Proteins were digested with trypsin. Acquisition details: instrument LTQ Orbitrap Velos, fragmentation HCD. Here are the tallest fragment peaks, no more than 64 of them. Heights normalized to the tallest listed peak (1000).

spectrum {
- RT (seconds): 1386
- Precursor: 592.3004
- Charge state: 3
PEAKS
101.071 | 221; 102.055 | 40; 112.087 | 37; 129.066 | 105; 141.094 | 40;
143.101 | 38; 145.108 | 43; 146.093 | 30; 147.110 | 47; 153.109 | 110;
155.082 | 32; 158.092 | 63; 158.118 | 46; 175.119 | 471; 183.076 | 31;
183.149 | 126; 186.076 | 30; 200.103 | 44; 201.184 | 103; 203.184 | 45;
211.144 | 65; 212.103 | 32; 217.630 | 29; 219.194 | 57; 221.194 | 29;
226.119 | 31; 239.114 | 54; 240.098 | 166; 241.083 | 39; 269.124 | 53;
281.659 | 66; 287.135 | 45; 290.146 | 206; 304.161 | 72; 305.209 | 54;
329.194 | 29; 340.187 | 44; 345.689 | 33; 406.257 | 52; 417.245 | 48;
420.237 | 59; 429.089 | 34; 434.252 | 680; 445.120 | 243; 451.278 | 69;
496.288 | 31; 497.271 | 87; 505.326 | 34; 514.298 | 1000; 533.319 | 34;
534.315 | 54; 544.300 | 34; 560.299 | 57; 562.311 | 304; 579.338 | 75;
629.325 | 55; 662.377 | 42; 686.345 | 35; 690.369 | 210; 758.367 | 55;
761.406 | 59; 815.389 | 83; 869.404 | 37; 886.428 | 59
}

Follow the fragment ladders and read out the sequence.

Precursor m/z 592.3004, charge 3+, neutral mass 1773.879 Da.

y series from the C-terminal end, starting value H2O + H+ (19.018):
y1 175.119: +156.101 = R
y2 304.161: +129.042 = E
y3 417.245: +113.084 = L/I
y4 514.298: +97.053 = P
y5 629.325: +115.027 = D
y6 758.367: +129.042 = E
y7 886.428: +128.061 = Q
From the last y ion up to MH+: 888.46 = a gap that this step does not resolve

b fragments, read from the N-terminus, starting with one proton (1.007):
b1 434.252: +433.245 = E with the terminal +304.21
b2 562.311: +128.059 = Q
b3 690.369: +128.058 = Q
b4 761.406: +71.037 = A

Across the two ladders, b 761.406 to the complement of y 886.428: 128.06 = Q

Match: (+304.21)-EQQAQQEDPIER, calculated mass 1773.880 Da. The mass differences alone cannot distinguish L from I.

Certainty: secure
Annotation: 101.071 = immonium Q; 102.055 = immonium E; 112.087 = immonium R-17; 158.092 = y1-17; 175.119 = y1; 183.149 = internal-PI-28; 200.103 = internal-QA; 211.144 = internal-PI; 287.135 = y2-17; 304.161 = y2; 305.209 = whole tag; 340.187 = internal-PIE; 406.257 = a1; 417.245 = y3; 434.252 = b1; 496.288 = y4-18; 497.271 = y4-17; 514.298 = y4; 534.315 = a2; 544.300 = b2-18; 562.311 = b2; 629.325 = y5; 662.377 = a3; 690.369 = b3; 758.367 = y6; 761.406 = b4; 869.404 = y7-17; 886.428 = y7